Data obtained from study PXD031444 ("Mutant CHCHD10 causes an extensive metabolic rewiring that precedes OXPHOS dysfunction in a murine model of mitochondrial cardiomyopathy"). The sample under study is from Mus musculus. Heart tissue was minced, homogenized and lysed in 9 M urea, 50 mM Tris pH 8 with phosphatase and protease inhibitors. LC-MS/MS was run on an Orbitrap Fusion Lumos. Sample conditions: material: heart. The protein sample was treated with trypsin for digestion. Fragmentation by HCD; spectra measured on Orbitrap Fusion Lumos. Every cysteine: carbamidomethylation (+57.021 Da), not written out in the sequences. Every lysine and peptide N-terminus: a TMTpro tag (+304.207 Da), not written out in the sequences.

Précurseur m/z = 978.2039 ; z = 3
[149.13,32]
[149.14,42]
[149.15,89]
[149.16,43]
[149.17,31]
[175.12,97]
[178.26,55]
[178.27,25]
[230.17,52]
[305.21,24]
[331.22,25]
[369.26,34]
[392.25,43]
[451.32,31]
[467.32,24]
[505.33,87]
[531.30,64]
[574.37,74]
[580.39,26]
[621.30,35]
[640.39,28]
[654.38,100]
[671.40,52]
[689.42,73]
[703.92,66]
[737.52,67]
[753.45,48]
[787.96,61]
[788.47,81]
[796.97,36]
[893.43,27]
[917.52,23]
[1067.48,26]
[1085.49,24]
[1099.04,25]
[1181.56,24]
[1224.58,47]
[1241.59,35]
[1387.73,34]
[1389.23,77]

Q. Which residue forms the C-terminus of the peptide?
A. Arginine [R].

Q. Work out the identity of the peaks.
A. [(654.38, "b6^2+"), (175.12, "y1"), (574.37, "b5^2+"), (737.52, "b1"), (703.92, "b7^2+"), (531.30, "y4"), (787.96, "b9-H2O^2+"), (753.45, "b8^2+"), (796.97, "b9^2+"), (1241.59, "y10"), (621.30, "y10^2+"), (369.26, "b1^2+"), (893.43, "y15^2+"), (331.22, "y2"), (305.21, "cleaved tag"), (467.32, "b3^2+")]

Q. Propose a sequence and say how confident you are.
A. KPVVDCVVSVPSFYTDAERR [almost certain, 99%]

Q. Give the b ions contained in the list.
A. b1, b3, b5, b6, b7, b8 and b9.